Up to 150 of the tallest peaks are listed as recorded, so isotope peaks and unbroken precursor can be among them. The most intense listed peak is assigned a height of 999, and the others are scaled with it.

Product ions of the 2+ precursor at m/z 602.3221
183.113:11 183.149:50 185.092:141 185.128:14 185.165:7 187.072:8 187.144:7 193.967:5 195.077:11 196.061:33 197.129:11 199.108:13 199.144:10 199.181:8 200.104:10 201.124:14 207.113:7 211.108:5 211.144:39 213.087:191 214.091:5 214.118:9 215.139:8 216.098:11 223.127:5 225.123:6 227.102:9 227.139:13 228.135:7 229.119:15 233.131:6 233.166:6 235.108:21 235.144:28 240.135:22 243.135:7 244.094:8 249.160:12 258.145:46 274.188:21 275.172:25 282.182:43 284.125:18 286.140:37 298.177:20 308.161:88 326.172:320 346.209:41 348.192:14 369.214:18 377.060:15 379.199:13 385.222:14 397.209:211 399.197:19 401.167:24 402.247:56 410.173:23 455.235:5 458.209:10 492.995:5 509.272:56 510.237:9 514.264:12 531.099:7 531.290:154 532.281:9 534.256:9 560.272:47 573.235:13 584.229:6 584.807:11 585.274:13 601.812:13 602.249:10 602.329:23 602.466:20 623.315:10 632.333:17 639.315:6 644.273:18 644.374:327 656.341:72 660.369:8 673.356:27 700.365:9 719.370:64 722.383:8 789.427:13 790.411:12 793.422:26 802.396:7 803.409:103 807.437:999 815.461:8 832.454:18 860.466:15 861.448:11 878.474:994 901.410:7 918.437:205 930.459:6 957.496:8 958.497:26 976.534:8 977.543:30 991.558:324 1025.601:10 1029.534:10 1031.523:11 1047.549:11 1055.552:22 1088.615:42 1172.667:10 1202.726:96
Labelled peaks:
274.19 → y2
402.25 → y3
531.29 → y4
644.37 → y5
807.44 → y6
878.47 → y7
991.56 → y8
1088.62 → y9
213.09 → b2
326.17 → b3
397.21 → b4
560.27 → b5
673.36 → b6
802.40 → b7
930.46 → b8
1029.53 → b9
385.22 → y3-17
514.26 → y4-17
789.43 → y6-18
790.41 → y6-17
860.47 → y7-18
861.45 → y7-17
195.08 → b2-18
308.16 → b3-18
379.20 → b4-18
185.09 → a2
298.18 → a3
369.21 → a4
532.28 → a5
183.15 → internal PL-28
185.13 → internal LA
207.11 → internal AY-28
211.14 → internal PL
215.14 → internal LE-28
225.12 → internal LE-18
228.14 → internal QV
235.11 → internal AY
243.14 → internal LE
282.18 → internal PLA
348.19 → internal LAY
534.26 → internal YLEQ
214.09 → b2 isotope
Top hit: DPLAYLEQVR
Probability: 0.99
Could also be: none close
Formula: C54H86N14O17
Backbone bonds with an ion: 9 of 9
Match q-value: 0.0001

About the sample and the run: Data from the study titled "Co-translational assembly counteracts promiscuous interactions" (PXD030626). Biological source: Saccharomyces cerevisiae. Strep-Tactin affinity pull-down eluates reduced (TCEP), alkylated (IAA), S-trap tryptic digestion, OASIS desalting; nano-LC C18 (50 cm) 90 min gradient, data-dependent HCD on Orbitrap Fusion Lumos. Experimental condition: material: affinity pull-down eluate. Enzymatic digestion was performed using trypsin. MS used: Orbitrap Fusion Lumos. The peak lists were processed by MaxQuant, which moves fragments of known charge to their 1+ m/z.